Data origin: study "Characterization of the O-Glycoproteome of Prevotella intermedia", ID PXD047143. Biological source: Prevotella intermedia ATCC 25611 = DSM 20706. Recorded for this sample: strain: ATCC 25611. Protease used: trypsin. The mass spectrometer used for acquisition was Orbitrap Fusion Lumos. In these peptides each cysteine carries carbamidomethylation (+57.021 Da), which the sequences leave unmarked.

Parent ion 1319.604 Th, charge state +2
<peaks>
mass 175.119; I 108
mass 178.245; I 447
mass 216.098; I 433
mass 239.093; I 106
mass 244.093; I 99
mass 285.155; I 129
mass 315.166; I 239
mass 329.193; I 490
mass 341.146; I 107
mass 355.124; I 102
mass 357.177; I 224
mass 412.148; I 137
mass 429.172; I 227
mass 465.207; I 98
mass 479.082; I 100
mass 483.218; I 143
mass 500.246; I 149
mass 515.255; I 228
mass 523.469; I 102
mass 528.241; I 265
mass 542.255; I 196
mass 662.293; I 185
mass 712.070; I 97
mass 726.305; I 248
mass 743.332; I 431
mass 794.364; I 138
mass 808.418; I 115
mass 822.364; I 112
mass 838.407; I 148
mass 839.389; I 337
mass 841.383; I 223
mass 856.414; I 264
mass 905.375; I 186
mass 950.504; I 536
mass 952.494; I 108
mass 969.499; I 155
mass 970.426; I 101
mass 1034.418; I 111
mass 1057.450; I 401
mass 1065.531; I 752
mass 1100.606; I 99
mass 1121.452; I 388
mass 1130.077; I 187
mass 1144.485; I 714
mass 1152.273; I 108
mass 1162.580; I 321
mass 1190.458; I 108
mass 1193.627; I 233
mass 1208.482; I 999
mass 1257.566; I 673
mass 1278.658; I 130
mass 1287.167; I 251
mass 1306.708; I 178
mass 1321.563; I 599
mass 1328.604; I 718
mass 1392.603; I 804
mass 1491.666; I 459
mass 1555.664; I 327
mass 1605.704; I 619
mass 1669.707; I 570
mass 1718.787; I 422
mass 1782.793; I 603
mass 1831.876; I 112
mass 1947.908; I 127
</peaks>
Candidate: TNVGQQDIINYALSSENEM[Oxidation]GEGPR
Posterior probability: 0.99
Other candidates: -
Modifications: oxidation on M19
Elemental formula: C108H172N32O43S
Calculated monoisotopic mass: 2637.1977 Da
Share of listed intensity explained: 76%
Backbone bonds with an ion: 17 of 23
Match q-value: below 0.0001
From protein: Adhesin (CUB97_05085, A0A2M8M8Y7)
Organism: Prevotella intermedia
Stretches of unproven order: T1-N2, G4-Q5, Q6-D7, N17-E18, G20-E21, G22-P23
Identified fragments:
ion	m/z
y11	1208.482
y13	1392.603
b10-H2O	1065.531
y13-CH4SO	1328.604
y11-CH4SO	1144.485
y12-CH4SO	1257.566
y15-CH4SO	1605.704
y16	1782.793
y12	1321.563
y15	1669.707
y3	329.193
y14-CH4SO	1491.666
b2	216.098
b7	743.332
y16-CH4SO	1718.787
y10-CH4SO	1057.450
y10	1121.452
b8-NH3	839.389
y14	1555.664
b8	856.414
b7-NH3	726.305
b3	315.166
y5	515.255
int(GQQD)	429.172
int(QDI)	357.177
y8-CH4SO	841.383
y8	905.375
y6	662.293
b9	969.499
b5	500.246
b8-H2O	838.407
b5-NH3	483.218
int(VGQ)	285.155
y17-CH4SO	1831.876
y9	1034.418
y1	175.119
int(GEGP)	341.146
y9-CH4SO	970.426
int(QD)	244.093